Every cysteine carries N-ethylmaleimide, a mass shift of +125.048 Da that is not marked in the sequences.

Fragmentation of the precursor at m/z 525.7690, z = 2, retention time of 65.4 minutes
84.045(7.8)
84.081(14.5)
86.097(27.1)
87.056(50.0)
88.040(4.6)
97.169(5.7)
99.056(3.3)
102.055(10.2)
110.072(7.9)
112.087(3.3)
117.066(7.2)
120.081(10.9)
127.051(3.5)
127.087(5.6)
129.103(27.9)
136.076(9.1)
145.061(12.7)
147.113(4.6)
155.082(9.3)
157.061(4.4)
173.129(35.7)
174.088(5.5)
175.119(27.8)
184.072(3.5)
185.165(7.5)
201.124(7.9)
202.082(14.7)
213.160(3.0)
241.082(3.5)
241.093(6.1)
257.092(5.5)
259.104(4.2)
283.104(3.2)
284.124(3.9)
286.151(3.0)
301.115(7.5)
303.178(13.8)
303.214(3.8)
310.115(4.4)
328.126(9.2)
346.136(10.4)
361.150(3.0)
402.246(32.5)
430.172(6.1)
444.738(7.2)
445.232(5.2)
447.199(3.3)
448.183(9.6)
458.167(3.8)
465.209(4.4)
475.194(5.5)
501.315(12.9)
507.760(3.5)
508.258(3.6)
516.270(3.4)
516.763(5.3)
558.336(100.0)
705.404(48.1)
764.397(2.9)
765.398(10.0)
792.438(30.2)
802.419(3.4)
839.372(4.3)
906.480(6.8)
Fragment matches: {"175.119": "y1", "303.178": "y2", "402.246": "y3", "501.315": "y4", "558.336": "y5", "705.404": "y6", "792.438": "y7", "906.480": "y8", "145.061": "b2", "259.104": "b3", "346.136": "b4", "286.151": "y2-NH3", "444.738": "y8-H2O²⁺", "445.232": "y8-NH3²⁺", "127.051": "b2-H2O", "241.093": "b3-H2O", "328.126": "b4-H2O", "475.194": "b5-H2O", "117.066": "a2", "516.763": "p-H2O²⁺", "174.088": "int SN-CO", "184.072": "int SN-H2O", "202.082": "int SN", "84.045": "immonium Q-NH3", "87.056": "immonium N", "112.087": "immonium R-NH3", "120.081": "immonium F"}
ID: GSNSFGVVQR
Conf.: 99%
Calculated monoisotopic mass: 1049.5254 Da
Matched intensity: 61%
Cleavages seen: 8 of 9
Order not fixed by the main ion series: G1-S2

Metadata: In terms of species, the sample is from Drosophila melanogaster. The digest was prepared with trypsin. Instrument: Q Exactive Plus, HCD.